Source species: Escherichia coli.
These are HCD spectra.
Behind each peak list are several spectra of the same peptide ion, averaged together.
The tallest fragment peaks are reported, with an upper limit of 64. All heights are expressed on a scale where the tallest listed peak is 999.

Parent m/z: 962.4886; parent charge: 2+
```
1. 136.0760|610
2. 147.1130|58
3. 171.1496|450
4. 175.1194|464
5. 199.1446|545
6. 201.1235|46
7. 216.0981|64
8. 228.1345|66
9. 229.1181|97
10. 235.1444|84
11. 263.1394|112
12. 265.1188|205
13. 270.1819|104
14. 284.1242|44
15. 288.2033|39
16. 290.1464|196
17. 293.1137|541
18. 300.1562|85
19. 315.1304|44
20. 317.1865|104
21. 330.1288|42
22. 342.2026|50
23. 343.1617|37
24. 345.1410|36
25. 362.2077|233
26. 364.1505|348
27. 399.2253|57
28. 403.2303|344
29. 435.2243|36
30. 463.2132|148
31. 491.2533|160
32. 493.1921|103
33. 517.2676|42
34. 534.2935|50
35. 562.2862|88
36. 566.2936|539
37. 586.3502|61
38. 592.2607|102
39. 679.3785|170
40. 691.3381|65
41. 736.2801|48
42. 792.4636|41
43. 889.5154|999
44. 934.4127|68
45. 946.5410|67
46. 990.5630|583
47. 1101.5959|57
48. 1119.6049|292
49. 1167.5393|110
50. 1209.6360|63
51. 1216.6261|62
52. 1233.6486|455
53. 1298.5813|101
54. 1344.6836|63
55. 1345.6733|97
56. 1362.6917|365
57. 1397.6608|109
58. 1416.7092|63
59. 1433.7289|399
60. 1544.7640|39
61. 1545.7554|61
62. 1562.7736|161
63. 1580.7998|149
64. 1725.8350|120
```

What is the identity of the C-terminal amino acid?
Arginine, i.e. R.

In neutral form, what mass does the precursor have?
It comes to 1922.963 Da, via (m/z − 1.00728) × 2.

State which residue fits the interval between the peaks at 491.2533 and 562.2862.
Here the gap is 71.0329, a match for alanine (A) with its residue mass of 71.0371.

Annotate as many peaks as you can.
175.1194 y1, 290.1464 y2, 403.2303 y3, 566.2936 y4, 679.3785 y5, 792.4636 y6, 889.5154 y7, 990.5630 y8, 1119.6049 y9, 1233.6486 y10, 1362.6917 y11, 1433.7289 y12, 1562.7736 y13, 1725.8350 y14, 199.1446 b2, 362.2077 b3, 491.2533 b4, 562.2862 b5, 934.4127 b8, 1101.5959 y9-H2O, 1216.6261 y10-NH3, 1344.6836 y11-H2O, 1345.6733 y11-NH3, 1416.7092 y12-NH3, 1544.7640 y13-H2O, 1545.7554 y13-NH3, 171.1496 a2, 534.2935 a5, 201.1235 ID-CO internal, 229.1181 ID internal, 235.1444 VY-CO internal, 263.1394 VY internal, 265.1188 YE-CO internal, 293.1137 YE internal, 315.1304 AEN internal, 330.1288 EAE internal, 345.1410 NET internal, 364.1505 YEA internal, 463.2132 VYEA internal, 493.1921 YEAE internal, 136.0760 imm. Y

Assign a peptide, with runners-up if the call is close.
VVYEAENETPLLYIDR (99%)

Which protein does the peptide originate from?
3-isopropylmalate dehydratase large subunit (leuC, P0A6A6), residues 14 to 29.